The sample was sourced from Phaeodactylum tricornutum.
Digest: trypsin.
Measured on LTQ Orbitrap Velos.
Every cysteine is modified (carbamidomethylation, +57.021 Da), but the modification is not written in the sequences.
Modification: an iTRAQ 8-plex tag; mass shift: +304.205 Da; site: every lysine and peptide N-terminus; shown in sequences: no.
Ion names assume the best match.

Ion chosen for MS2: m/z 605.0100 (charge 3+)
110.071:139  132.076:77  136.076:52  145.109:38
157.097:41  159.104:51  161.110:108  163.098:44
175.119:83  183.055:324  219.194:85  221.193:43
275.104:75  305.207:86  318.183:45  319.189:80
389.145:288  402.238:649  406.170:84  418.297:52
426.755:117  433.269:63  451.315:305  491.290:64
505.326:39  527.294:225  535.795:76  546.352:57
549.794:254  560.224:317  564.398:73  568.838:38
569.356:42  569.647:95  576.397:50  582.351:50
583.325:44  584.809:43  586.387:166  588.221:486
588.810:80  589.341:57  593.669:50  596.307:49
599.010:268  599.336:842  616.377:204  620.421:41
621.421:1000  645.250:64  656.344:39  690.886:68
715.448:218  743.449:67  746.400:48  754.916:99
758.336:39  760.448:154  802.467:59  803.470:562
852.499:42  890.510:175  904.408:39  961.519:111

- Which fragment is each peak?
  immonium H at 110.071, y1 at 175.119, y7²⁺ at 426.755, b1 at 433.269, y9²⁺ at 527.294, b2 at 546.352, b7²⁺ at 549.794, y10²⁺ at 584.809, precursor-H2O³⁺ at 599.010, b8²⁺ at 599.336, y5 at 616.377, b9²⁺ at 656.344, y12²⁺ at 690.886, y6 at 715.448, b11-NH3²⁺ at 754.916, b4 at 760.448, y7 at 852.499, b6 at 961.519

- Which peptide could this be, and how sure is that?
    QLVDSNHVNTLLR, probability 0.99

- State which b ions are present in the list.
  b1, b2, b4, b6, b7, b8 and b9.

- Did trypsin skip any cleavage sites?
  No site was missed.

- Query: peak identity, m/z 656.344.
  That's b9²⁺ at m/z 656.344, in other words the first 9 residues (QLVDSNHVN), charge 2+.

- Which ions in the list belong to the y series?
  y1, y5, y6, y7, y9, y10 and y12.